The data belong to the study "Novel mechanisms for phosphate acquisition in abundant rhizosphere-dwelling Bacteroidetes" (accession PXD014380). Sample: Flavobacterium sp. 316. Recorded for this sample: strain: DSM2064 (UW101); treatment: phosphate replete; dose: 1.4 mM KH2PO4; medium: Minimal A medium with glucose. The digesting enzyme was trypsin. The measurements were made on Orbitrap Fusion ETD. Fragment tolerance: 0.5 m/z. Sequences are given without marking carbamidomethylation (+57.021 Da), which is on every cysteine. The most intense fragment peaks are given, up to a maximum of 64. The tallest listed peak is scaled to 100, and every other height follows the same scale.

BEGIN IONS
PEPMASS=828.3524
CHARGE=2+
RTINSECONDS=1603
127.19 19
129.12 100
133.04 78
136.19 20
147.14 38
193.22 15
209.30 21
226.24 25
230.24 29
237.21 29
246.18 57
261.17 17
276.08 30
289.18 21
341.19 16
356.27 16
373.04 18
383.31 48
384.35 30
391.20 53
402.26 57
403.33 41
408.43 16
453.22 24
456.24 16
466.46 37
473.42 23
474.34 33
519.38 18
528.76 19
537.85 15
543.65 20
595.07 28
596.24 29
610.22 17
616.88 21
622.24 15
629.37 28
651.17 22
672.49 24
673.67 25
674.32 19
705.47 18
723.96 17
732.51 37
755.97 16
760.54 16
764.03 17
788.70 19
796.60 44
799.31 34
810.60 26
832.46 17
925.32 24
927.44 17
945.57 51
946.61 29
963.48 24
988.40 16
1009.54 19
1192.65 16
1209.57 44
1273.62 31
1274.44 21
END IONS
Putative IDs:
- GACDDKGQMYM[Oxidation]HVK - 50%
- GACDDKGQM[Oxidation]YMHVK - 50%
Measured neutral mass: 1654.690 Da
Identified fragments (first sequence): 147.14 -> y1 | 246.18 -> y2 | 383.31 -> y3 | 1009.54 -> y8 | 129.12 -> b2 | 289.18 -> b3 | 832.46 -> b8 | 963.48 -> b9 | 1273.62 -> b11 | 629.37 -> b6-H2O | 261.17 -> a3 | 136.19 -> imm Y | 1274.44 -> b11 M+1